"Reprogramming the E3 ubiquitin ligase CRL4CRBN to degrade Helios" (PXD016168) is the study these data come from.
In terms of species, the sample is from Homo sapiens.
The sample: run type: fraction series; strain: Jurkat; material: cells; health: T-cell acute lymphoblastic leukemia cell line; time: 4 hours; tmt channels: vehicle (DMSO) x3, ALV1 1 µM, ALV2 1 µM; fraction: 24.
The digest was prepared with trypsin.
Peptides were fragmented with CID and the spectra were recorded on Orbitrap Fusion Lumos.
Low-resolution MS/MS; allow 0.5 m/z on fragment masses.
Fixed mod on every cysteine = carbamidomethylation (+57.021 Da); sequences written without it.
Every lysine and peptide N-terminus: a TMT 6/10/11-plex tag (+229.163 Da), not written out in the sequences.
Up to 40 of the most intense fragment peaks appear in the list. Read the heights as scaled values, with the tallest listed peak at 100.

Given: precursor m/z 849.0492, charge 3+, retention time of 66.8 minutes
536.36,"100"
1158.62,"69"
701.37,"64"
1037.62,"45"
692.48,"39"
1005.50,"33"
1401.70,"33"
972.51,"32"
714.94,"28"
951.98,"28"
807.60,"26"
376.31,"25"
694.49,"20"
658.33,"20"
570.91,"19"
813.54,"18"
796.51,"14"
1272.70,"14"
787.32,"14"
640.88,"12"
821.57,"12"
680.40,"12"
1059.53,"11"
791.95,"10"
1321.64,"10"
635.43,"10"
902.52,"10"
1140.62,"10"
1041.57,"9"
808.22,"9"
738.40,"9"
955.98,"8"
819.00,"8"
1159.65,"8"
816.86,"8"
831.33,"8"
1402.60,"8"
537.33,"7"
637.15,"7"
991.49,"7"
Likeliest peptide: TYADYESVNECM[+31.9898]EGVCK (prob. 0.90)
Modifications: dioxidation on M12 | Calculated monoisotopic mass: 2544.1224 Da | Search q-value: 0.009 | Protein's organism: Homo sapiens | Residues the ladder does not order: T1-D4, Y5-E6, C11-M12
Interpreted peaks: 376.31 is y1, 536.36 is y2, 570.91 is b8-H2O++, 635.43 is y3, 680.40 is b4, 692.48 is y4, 694.49 is y9++, 701.37 is b10++, 787.32 is y11++, 821.57 is y5, 955.98 is b14++, 972.51 is b6, 1005.50 is b15++, 1041.57 is b7-H2O, 1059.53 is b7, 1140.62 is b8-H2O, 1158.62 is b8, 1159.65 is b8 M+1, 1272.70 is b9, 1401.70 is b10, 1402.60 is b10 M+1